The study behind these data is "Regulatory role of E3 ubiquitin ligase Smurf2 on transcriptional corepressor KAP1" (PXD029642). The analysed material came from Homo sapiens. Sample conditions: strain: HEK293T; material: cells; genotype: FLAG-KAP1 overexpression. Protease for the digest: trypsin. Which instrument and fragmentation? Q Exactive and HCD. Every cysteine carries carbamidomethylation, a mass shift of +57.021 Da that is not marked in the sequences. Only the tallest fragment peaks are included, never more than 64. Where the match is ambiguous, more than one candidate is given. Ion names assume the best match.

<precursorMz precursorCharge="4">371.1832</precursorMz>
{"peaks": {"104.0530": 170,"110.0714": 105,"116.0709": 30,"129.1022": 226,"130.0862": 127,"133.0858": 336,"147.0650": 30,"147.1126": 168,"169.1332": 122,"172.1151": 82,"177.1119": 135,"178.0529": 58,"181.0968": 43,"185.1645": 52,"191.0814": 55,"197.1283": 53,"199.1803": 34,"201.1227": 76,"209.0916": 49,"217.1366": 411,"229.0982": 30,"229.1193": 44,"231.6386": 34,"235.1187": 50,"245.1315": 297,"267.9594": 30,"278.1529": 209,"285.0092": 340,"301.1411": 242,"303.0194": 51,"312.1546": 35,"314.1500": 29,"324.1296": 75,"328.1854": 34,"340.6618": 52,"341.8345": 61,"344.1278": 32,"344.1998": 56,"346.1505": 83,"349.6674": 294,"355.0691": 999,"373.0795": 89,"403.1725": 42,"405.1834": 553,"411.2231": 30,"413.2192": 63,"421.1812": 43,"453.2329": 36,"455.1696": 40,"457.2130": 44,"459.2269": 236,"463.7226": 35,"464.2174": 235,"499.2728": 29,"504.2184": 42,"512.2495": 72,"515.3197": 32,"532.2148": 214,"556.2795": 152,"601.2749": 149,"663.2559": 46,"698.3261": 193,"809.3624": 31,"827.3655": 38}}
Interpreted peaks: y7-H2O(2+) (405.1834), a2 (217.1366), b2 (245.1315), y6(2+) (349.6674), y5(2+) (301.1411), b4 (459.2269), y4 (464.2174), y1-H2O (129.1022), y2 (278.1529), y6 (698.3261), Imm-M (104.0530), y1 (147.1126), b5 (556.2795), y5 (601.2749), y1-NH3 (130.0862), internal-PV-CO (169.1332), Imm-H (110.0714), internal-VE-CO (201.1227), internal-HGE (324.1296), y9(2+) (512.2495), y9(3+) (341.8345), b3 (344.1998), internal-PV (197.1283), y6-H2O(2+) (340.6618), internal-PH (235.1187), internal-VE (229.1193), internal-EPHG (421.1812), internal-HGEM (455.1696), y7 (827.3655), internal-VDP (312.1546), y8(2+) (463.7226), internal-IVD (328.1854), y7-H2O (809.3624), internal-VDPV (411.2231)
Sequence: MIVDPVEPHGEMK [secure]
Mods: none
Monoisotopic mass: 1480.7054 Da
Matched intensity: 60%
Bonds covered: 10 of 12
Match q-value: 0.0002
Protein match: Transcription intermediary factor 1-beta (TRIM28, Q13263)
Position in protein: 378-390
Organism: Homo sapiens
Order not fixed by the main ion series: M1-I2, G10-E11